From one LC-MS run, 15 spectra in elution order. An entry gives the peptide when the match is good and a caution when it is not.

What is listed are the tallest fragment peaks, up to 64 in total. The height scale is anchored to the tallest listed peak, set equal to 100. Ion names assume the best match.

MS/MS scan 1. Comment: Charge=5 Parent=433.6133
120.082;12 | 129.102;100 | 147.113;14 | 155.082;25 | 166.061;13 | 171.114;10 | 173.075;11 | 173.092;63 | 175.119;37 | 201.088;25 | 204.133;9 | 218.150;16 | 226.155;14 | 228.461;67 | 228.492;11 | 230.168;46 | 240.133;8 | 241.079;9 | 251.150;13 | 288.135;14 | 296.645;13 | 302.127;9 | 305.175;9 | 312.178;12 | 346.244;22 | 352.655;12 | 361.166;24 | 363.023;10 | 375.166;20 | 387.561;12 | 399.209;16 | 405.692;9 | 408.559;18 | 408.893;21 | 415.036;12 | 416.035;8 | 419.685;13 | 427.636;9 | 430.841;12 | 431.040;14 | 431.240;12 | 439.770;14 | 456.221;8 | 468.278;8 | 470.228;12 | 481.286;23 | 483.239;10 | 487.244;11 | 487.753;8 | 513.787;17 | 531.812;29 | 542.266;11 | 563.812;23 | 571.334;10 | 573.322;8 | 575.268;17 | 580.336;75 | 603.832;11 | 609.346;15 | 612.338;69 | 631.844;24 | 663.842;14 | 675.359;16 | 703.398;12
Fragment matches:
175.12 → y1 +R
312.18 → y2 +H
399.21 → y3 +S
609.35 → y5 +PL
305.18 → y5²⁺
439.77 → y7²⁺ +LR
563.81 → y9²⁺ +TM(+15.99)
612.34 → y10²⁺ +P
408.56 → y10³⁺
663.84 → y11²⁺ +C
201.09 → b2 +AE
419.69 → b7²⁺
531.81 → y9-CH4SO²⁺
580.34 → y10-CH4SO²⁺
603.83 → y10-NH3²⁺
631.84 → y11-CH4SO²⁺
173.09 → a2
408.89 → y10³⁺ isotope
Best candidate: AEEKENHCPTM(+15.99)LRPLSHR (0.99)

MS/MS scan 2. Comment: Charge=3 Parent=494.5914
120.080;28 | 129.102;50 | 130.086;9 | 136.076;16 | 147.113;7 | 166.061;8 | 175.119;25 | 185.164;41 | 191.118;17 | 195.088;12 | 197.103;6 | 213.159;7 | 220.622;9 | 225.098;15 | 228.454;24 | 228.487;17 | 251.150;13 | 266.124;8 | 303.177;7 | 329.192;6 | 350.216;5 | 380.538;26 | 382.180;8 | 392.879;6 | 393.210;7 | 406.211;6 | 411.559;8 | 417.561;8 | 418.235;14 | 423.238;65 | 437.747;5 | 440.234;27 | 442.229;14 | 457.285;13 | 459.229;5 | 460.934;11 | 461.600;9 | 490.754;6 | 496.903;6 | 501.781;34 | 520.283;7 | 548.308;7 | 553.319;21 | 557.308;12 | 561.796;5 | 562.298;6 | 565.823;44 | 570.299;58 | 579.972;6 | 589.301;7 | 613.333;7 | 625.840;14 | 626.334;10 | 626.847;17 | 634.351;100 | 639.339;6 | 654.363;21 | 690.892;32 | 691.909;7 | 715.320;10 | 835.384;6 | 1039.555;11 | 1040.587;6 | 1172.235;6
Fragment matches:
175.12 → y1 +R
303.18 → y2 +Q
440.23 → y3 +H
220.62 → y3²⁺
553.32 → y4 +L
654.36 → y5 +T
1039.56 → y9
520.28 → y9²⁺
392.88 → y10³⁺ +H
715.32 → b7
191.12 → a2
120.08 → immonium F
393.21 → y10³⁺ isotope
Best candidate: AFSHGSQLTLHQR (0.99)

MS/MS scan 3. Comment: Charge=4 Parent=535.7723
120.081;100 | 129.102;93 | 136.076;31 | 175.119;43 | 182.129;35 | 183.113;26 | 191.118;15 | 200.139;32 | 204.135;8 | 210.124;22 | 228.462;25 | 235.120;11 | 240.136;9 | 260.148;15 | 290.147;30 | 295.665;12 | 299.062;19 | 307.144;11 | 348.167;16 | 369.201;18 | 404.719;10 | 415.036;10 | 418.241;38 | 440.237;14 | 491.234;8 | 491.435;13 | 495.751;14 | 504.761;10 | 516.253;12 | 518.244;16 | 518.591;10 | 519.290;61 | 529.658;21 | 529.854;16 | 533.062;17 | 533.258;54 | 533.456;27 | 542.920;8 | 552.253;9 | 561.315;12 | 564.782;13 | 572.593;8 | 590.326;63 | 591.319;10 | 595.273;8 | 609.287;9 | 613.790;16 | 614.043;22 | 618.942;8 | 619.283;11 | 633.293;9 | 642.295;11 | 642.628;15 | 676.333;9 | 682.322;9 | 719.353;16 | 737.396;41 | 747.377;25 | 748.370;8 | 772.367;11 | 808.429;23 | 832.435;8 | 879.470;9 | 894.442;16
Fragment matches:
561.32 → y5
676.33 → y6 +D
747.38 → y7 +A
894.44 → y8 +F
516.25 → y9²⁺ +H
564.78 → y10²⁺ +P
129.10 → y1-H2O
719.35 → b6-NH3
832.44 → b7-NH3
120.08 → immonium F
136.08 → immonium Y
Best candidate: QLTHQQIYPHFADGSNRK (0.90)

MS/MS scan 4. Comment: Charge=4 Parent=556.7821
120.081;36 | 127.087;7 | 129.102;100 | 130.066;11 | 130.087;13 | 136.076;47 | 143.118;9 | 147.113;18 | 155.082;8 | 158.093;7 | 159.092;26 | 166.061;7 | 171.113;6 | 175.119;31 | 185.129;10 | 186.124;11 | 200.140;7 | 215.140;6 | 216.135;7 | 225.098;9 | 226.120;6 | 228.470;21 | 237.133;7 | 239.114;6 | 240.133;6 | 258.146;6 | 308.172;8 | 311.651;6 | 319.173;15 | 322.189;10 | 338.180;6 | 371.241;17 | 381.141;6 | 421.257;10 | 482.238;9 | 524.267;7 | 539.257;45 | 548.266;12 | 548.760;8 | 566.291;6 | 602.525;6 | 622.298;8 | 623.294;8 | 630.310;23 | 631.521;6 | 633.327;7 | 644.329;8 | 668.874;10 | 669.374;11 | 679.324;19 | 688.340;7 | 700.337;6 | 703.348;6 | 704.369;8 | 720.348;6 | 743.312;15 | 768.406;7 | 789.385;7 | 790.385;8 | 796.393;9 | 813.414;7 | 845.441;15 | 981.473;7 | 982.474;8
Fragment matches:
147.11 → y1 +K
630.31 → y5
845.44 → y7 +SK
186.12 → b2 +KG
129.10 → y1-H2O
130.09 → y1-NH3
258.15 → y2-H2O
130.07 → y2-NH3²⁺
789.39 → b14-NH3²⁺
136.08 → immonium Y
159.09 → immonium W
Best candidate: KGLKDM(+15.99)GYGNWISKPQEEK (0.60)

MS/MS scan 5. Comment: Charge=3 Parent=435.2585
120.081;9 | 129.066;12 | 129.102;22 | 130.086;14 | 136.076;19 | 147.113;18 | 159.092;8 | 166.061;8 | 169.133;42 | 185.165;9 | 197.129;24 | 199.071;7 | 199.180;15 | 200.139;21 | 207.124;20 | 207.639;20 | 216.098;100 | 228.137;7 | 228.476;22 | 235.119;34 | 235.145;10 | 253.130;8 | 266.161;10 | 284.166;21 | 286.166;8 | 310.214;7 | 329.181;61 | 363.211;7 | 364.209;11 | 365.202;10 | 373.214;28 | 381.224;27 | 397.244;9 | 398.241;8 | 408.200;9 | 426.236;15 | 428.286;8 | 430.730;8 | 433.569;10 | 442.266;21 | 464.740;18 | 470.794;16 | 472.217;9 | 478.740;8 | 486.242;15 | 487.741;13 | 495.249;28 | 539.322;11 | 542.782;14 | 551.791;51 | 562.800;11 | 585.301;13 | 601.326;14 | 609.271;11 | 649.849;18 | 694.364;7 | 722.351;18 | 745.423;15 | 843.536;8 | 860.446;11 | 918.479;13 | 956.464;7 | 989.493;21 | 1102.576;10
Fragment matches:
147.11 → y1 +K
428.29 → y4 +PLA
843.54 → y8
470.79 → y9²⁺ +P
129.10 → y1-H2O
130.09 → y1-NH3
200.14 → y2-H2O
235.15 → a2
136.08 → immonium Y
Best candidate: VYTPSISKPLAK (0.90)
Likely also present: TNIIPVIEDARHPHK, 4+, precursor 435.74. Ions: b2 216.10, b3 329.18, y3 381.22, b4 442.27, b5 539.32, y6 745.42, y7 860.45, y8 989.49, y9 1102.58

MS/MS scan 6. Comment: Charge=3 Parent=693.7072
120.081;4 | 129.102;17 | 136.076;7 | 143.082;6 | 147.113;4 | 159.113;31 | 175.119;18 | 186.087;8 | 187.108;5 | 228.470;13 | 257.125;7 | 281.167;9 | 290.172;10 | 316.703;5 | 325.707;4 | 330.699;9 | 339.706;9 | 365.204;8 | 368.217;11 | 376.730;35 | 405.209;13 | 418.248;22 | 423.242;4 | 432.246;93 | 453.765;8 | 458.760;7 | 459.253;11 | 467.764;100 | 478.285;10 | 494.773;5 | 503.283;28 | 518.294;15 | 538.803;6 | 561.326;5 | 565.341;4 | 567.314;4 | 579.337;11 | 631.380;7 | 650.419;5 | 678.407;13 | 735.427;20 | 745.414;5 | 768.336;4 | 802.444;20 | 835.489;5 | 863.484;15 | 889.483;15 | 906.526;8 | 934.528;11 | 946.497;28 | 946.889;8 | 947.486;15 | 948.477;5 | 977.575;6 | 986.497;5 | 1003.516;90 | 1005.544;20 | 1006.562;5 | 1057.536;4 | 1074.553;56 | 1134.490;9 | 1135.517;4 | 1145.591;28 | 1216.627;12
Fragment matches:
175.12 → y1 +R
405.21 → y3 +TE
518.29 → y4 +L
631.38 → y5 +L
745.41 → y6 +N
802.44 → y7 +G
889.48 → y8 +S
946.50 → y9 +G
1003.52 → y10 +G
1074.55 → y11 +A
1145.59 → y12 +A
1216.63 → y13 +A
365.20 → b3 +RAH
478.29 → b4 +L
579.34 → b5 +T
290.17 → b5²⁺
678.41 → b6 +V
339.71 → b6²⁺
735.43 → b7 +G
368.22 → b7²⁺
863.48 → b8 +Q
432.25 → b8²⁺
934.53 → b9 +A
467.76 → b9²⁺
503.28 → b10²⁺ +A
538.80 → b11²⁺ +A
567.31 → b12²⁺ +G
986.50 → y10-NH3
1057.54 → y11-NH3
561.33 → b5-H2O
281.17 → b5-H2O²⁺
330.70 → b6-H2O²⁺
423.24 → b8-H2O²⁺
458.76 → b9-H2O²⁺
459.25 → b9-NH3²⁺
494.77 → b10-NH3²⁺
835.49 → a8
906.53 → a9
143.08 → int AA
186.09 → int GQ
257.13 → int GQA
Best candidate: RAHLTVGQAAAGGSGNLLTER (0.99)

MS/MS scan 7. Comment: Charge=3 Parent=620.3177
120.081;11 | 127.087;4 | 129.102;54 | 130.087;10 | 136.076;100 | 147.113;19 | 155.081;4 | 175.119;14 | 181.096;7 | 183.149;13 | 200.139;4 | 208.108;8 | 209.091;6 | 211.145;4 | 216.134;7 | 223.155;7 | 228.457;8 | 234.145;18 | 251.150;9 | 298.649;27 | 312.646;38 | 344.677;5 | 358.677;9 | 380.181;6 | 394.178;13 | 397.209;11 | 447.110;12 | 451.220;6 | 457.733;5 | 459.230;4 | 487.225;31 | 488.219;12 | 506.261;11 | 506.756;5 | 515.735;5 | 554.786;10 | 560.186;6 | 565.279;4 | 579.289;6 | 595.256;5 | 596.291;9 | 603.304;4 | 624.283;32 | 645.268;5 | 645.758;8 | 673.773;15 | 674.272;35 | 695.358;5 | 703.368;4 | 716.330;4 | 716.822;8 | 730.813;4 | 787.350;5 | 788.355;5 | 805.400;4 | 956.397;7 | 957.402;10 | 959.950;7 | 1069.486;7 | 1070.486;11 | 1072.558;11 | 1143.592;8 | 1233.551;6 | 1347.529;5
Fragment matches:
175.12 → y1 +R
1072.56 → y10
1143.59 → y11 +A
251.15 → b2 +HL
579.29 → b5 +AQE
358.68 → b6²⁺ +H
451.22 → b9²⁺ +AGG
515.74 → b10²⁺ +E
565.28 → b11²⁺ +V
223.16 → a2
Best candidate: HLAQEHAGGEVELAIER (0.90)

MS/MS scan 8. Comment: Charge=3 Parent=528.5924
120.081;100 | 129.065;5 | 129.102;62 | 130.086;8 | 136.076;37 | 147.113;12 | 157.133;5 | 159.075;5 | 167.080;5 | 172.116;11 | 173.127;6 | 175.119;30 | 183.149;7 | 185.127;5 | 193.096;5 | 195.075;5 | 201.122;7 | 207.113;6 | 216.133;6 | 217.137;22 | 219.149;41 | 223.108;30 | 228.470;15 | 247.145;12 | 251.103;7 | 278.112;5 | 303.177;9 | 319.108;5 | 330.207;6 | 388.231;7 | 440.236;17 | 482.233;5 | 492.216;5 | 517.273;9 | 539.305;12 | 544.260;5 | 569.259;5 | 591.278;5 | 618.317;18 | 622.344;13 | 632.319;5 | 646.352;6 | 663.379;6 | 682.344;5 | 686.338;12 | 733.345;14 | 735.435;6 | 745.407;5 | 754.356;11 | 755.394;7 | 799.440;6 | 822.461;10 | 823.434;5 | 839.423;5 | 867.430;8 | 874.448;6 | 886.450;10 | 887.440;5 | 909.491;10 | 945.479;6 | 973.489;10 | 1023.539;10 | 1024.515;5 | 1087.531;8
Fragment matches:
175.12 → y1 +R
303.18 → y2 +Q
440.24 → y3 +H
539.31 → y4 +V
686.34 → y5 +M(+15.99)
886.45 → y7 +SL
973.49 → y8 +S
1087.53 → y9 +N
247.15 → b2 +VF
622.34 → y5-CH4SO
822.46 → y7-CH4SO
909.49 → y8-CH4SO
1023.54 → y9-CH4SO
219.15 → a2
173.13 → int SL-CO
201.12 → int SL
223.11 → int SY-CO
251.10 → int SY
278.11 → int YN
120.08 → immonium F
136.08 → immonium Y
Best candidate: VFSYNSSLM(+15.99)VHQR (0.99)
Likely also present: SKPLFHHFTTAIDTENVR, 4+, precursor 529.03. Ions: b2 216.13, y3 388.23, y4 517.27, y5 618.32, y6 733.35

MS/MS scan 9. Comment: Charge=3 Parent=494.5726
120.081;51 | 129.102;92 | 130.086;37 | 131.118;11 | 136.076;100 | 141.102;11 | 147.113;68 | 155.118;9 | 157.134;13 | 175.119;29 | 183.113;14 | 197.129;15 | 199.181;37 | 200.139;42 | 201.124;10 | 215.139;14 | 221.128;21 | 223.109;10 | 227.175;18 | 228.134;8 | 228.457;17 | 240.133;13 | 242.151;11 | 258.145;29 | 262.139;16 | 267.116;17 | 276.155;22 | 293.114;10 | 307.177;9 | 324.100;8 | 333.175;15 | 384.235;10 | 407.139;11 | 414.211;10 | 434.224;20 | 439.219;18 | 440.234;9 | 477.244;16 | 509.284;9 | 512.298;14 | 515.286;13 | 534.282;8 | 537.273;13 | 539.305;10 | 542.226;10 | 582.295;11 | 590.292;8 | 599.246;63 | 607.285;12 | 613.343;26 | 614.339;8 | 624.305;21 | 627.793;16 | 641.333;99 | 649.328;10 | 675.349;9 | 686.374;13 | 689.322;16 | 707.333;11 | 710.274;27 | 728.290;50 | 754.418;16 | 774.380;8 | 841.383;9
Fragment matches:
147.11 → y1 +K
276.16 → y2 +E
439.22 → y3 +Y
542.23 → y4 +C
599.25 → y5 +G
728.29 → y6 +E
841.38 → y7 +L
627.79 → y10²⁺ +RQE
228.13 → b2 +NL
384.24 → b3 +R
512.30 → b4 +Q
641.33 → b5 +E
754.42 → b6 +L
129.10 → y1-H2O
130.09 → y1-NH3
258.15 → y2-H2O
710.27 → y6-H2O
624.31 → b5-NH3
200.14 → a2
613.34 → a5
293.11 → int YE
324.10 → int GCY
414.21 → int RQE
136.08 → immonium Y
Best candidate: NLRQELEGCYEK (0.99)

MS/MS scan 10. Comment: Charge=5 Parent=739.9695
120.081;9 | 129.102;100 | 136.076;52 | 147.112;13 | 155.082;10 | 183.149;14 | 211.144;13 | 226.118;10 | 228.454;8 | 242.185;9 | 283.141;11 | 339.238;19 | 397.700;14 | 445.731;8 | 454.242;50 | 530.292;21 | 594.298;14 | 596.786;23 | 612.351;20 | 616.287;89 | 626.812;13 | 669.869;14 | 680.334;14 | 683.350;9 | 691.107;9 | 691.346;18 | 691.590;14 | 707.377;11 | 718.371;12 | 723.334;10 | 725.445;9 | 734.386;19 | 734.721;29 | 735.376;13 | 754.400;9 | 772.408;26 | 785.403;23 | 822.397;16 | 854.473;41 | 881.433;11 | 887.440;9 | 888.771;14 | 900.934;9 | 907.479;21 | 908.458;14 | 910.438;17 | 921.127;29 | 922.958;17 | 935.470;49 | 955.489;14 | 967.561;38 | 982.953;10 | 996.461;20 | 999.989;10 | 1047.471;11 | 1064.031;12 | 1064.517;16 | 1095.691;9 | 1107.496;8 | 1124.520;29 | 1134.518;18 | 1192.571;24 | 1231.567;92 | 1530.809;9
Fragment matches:
594.30 → y5
723.33 → y6 +E
1134.52 → y10
1231.57 → y11 +P
616.29 → y11²⁺
680.33 → y12²⁺ +K
785.40 → y14²⁺ +PL
888.77 → y26³⁺
921.13 → y27³⁺ +P
211.14 → b2 +LP
772.41 → b7
935.47 → b8 +Y
887.44 → b17²⁺
922.96 → b18²⁺ +A
999.99 → b20²⁺ +PG
754.40 → b7-H2O
183.15 → a2
907.48 → a8
155.08 → int PG
226.12 → int QP
242.19 → int LK
283.14 → int PGQ
339.24 → int PLK
120.08 → immonium F
136.08 → immonium Y
Best candidate: LPFRGNSYPGAAEGRAEAPGQPLKPPEGQEGFSQR (0.90)
Likely also present: RNVLELEIKQDYTSPGTQK, 3+, precursor 740.40. Ions: y1 147.11, y5 530.29, y7 718.37, b7 854.47, y8 881.43, b8 967.56, y9 996.46, y10 1124.52

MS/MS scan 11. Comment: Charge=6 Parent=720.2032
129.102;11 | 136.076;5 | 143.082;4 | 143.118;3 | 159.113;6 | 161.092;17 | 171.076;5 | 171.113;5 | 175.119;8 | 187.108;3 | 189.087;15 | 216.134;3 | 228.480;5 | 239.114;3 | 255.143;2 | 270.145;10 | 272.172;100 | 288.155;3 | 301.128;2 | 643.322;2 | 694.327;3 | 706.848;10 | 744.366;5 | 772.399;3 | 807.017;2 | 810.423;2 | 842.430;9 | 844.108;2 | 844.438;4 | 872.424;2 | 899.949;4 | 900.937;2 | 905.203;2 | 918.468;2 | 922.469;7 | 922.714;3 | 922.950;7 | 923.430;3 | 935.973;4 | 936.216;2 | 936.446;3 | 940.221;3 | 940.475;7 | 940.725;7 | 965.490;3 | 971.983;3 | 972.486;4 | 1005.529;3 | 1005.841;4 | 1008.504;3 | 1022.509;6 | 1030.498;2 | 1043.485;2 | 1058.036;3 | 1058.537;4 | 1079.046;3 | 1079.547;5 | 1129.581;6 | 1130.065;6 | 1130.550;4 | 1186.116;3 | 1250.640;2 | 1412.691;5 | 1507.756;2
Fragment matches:
175.12 → y1 +R
272.17 → y2 +P
842.43 → y14²⁺
899.95 → y15²⁺ +D
1058.04 → y18²⁺ +TSK
772.40 → y20³⁺ +TV
1129.58 → y30³⁺
189.09 → b2 +TS
288.16 → b3 +V
1005.84 → b28³⁺
255.14 → y2-NH3
171.08 → b2-H2O
270.15 → b3-H2O
935.97 → b18-H2O²⁺
936.45 → b18-NH3²⁺
1250.64 → b24-H2O²⁺
161.09 → a2
143.08 → int AA
143.12 → int VA-CO
159.11 → int SV-CO
171.11 → int VA
187.11 → int SV
216.13 → int SK
239.11 → int HT
301.13 → int YH
136.08 → immonium Y
1058.54 → y18²⁺ isotope
Best candidate: TSVAASLYHTPSDSKEITLTVTSKDPERPPVHDQLQDPR (0.90)

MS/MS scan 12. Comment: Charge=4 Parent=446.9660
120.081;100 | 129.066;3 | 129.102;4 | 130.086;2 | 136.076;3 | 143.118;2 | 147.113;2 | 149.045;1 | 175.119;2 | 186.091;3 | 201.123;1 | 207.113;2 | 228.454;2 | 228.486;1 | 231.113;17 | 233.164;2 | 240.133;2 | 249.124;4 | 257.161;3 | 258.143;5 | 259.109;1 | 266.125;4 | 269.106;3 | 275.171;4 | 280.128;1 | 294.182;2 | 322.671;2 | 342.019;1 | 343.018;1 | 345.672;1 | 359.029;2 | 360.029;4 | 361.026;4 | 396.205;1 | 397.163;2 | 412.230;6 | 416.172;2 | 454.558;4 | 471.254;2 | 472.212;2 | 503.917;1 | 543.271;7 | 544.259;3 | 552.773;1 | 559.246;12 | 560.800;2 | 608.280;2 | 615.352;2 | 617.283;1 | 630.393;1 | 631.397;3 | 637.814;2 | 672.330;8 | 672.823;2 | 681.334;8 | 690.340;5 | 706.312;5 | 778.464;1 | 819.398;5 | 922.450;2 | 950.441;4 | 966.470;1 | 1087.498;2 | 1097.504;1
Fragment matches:
147.11 → y1 +K
275.17 → y2 +Q
412.23 → y3 +H
543.27 → y4 +M
690.34 → y5 +F
345.67 → y5²⁺
637.81 → y10²⁺
681.33 → y11²⁺ +S
454.56 → y11³⁺
129.10 → y1-H2O
130.09 → y1-NH3
257.16 → y2-H2O
258.14 → y2-NH3
672.33 → y11-H2O²⁺
672.82 → y11-NH3²⁺
819.40 → y13-H2O²⁺
259.11 → b2-H2O
249.12 → a2
266.13 → int HQ
269.11 → int MH
397.16 → int MHQ
416.17 → int FMH
472.21 → int ERAD
120.08 → immonium F
Best candidate: EFFSERADLFMHQK (0.99)

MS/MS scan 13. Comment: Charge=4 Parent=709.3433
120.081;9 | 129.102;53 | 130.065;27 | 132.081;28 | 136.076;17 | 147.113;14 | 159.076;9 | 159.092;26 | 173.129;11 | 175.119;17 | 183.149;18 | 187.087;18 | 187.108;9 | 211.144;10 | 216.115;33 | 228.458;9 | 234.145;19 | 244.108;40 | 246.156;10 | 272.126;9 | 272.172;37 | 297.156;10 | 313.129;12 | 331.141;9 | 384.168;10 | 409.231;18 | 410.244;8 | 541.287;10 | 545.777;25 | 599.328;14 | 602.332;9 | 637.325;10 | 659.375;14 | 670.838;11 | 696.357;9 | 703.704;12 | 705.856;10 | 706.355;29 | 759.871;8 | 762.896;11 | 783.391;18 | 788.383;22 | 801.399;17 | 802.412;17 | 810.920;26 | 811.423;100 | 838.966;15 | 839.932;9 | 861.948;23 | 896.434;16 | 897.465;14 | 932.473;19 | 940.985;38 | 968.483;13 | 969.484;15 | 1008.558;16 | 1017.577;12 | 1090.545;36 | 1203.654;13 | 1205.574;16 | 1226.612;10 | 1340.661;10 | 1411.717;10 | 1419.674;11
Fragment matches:
147.11 → y1 +K
234.15 → y2 +S
1090.55 → y9
545.78 → y9²⁺
1205.57 → y10 +D
1419.67 → y12 +DV
759.87 → y13²⁺ +V
788.38 → y14²⁺ +G
801.40 → b7
129.10 → y1-H2O
696.36 → b6-H2O
783.39 → b7-H2O
897.47 → b8-NH3
Best candidate: EEVKEVSIEDTGVDVDPEKLEMESK (0.90)

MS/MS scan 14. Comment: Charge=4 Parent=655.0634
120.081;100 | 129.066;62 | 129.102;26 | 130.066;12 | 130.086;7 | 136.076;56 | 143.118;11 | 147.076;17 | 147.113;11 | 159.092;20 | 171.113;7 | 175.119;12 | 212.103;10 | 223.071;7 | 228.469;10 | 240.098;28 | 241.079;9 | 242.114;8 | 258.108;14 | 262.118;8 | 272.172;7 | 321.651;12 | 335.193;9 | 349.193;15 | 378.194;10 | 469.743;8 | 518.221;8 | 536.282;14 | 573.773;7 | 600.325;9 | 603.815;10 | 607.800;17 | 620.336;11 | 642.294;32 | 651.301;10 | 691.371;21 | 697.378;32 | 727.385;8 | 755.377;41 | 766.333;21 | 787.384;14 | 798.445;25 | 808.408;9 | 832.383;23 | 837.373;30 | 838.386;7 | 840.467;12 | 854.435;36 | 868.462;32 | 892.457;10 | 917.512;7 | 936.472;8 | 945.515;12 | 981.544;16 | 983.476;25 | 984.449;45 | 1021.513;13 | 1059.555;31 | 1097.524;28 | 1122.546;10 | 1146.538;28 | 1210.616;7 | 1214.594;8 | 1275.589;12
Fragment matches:
147.11 → y1 +K
620.34 → y4 +MRW
691.37 → y5 +A
854.44 → y6 +Y
983.48 → y7 +E
1146.54 → y8 +Y
573.77 → y8²⁺
1275.59 → y9 +E
832.38 → y13²⁺
787.38 → y19³⁺
258.11 → b2 +EQ
755.38 → b6
378.19 → b6²⁺
129.10 → y1-H2O
130.09 → y1-NH3
240.10 → b2-H2O
241.08 → b2-NH3
808.41 → b7-H2O
936.47 → b8-H2O
727.39 → a6
242.11 → int PGS
518.22 → int PGSFE
600.33 → int PRFAQ
697.38 → int PPRFAQ
120.08 → immonium F
136.08 → immonium Y
159.09 → immonium W
Best candidate: EQPPRFAQPGSFEYEYAMRWK (0.99)
Likely also present: RNENQLIIFADDTYPR, 3+, precursor 655.67. Ions: y1 175.12, y2 272.17, y4 536.28, b5 642.29, y6 766.33, y7 837.37, b7 868.46, b8 981.54, y9 1097.52, y10 1210.62

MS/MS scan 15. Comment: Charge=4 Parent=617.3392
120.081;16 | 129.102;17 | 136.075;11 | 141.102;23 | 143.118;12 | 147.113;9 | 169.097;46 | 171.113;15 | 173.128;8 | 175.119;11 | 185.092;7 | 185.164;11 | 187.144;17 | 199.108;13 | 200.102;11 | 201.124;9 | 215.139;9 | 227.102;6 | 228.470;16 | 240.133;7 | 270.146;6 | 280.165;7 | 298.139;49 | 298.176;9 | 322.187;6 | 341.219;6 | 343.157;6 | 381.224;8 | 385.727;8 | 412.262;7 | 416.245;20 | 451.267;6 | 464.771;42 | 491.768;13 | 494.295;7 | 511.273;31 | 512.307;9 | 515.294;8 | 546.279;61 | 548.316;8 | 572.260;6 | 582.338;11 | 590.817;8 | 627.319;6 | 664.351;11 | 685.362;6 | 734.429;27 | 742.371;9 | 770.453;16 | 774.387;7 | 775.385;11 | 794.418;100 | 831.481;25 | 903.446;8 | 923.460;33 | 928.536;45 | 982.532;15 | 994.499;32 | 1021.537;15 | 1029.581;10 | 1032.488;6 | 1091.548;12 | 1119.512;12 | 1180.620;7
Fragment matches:
147.11 → y1 +K
381.22 → y3 +PH
734.43 → y7
831.48 → y8 +P
416.25 → y8²⁺
928.54 → y9 +P
464.77 → y9²⁺
1029.58 → y10 +T
515.29 → y10²⁺
200.10 → b2 +AQ
742.37 → b8
129.10 → y1-H2O
280.17 → int PSL-H2O
298.18 → int PSL
341.22 → int LGLG
451.27 → int PPGAK
512.31 → int PSLLT
548.32 → int PPPGAK
Best candidate: AQGDSLLGLGDPSLLTPPPGAKPHK (0.90)
Likely also present: AAPAEPDFIFR, 2+, precursor 617.32. Ions: y1 175.12, b3 240.13, y2 322.19, y4 582.34, y6 794.42, y7 923.46, y8 994.50, y9 1091.55

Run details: The sample material stems from Homo sapiens. The sample: strain: HEK-293T; material: nuclear extract; extract: mNeonGreen-Trap immunoprecipitation. The protein sample was treated with trypsin for digestion. Instrument = Orbitrap Exploris 480; fragmentation = HCD.